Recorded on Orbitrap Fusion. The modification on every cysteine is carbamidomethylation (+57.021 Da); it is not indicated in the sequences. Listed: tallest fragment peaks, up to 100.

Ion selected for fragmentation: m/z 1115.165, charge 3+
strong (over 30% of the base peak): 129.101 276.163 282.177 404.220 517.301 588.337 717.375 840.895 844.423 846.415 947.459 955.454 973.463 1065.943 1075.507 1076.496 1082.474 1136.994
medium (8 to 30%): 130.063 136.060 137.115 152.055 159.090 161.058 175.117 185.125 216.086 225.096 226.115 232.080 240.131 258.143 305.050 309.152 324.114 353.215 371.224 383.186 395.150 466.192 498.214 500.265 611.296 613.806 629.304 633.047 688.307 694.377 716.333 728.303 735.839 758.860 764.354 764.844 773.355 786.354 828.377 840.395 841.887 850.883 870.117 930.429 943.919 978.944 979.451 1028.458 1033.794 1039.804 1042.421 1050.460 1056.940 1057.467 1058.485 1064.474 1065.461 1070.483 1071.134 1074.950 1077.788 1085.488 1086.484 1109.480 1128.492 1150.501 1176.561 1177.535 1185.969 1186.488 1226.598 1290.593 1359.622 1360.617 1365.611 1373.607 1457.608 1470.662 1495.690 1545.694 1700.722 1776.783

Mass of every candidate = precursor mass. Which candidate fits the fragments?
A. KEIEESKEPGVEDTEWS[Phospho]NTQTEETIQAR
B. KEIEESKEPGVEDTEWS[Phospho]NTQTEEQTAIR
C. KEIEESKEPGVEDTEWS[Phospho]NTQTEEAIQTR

C, peptide KEIEESKEPGVEDTEWS[Phospho]NTQTEEAIQTR. Count of matched b and y ions: 25 for A, 25 for B and 28 for C.

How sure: very high
Peak assignments:
- y1, 175.117
- y2, 276.163
- y3, 404.220
- y4, 517.301
- y5, 588.337
- y6, 717.375
- y7, 846.415
- y8, 947.459
- y9, 1075.507
- y10, 1176.561
- y11, 1290.593
- y12, 1457.608
- y20(2+), 1185.969
- b2, 258.143
- b3, 371.224
- b4, 500.265
- b5, 629.304
- b6, 716.333
- b7, 844.423
- b8, 973.463
- b11, 1226.598
- b11(2+), 613.806
- b13, 1470.662
- b13(2+), 735.839
- b14(2+), 786.354
- b15, 1700.722
- b15(2+), 850.883
- b16(2+), 943.919
- y8-NH3, 930.429
- y9-NH3, 1058.485
- y12-H3PO4, 1359.622
- y13-H3PO4, 1545.694
- y13-H3PO4(2+), 773.355
- y20-H3PO4(2+), 1136.994
- y24-H3PO4(2+), 1373.607
- b2-H2O, 240.131
- b3-H2O, 353.215
- b5-H2O, 611.296
- b8-H2O, 955.454
- b15-H2O(2+), 841.887
- parent-H3PO4(3+), 1082.474
- parent-NH3(3+), 1109.480
- internal AI, 185.125
- internal EPGV, 383.186
- internal PGVED, 498.214
- imm(W), 159.090
- y9+i, 1076.496
- y20(2+)+i, 1186.488
- y12-H3PO4+i, 1360.617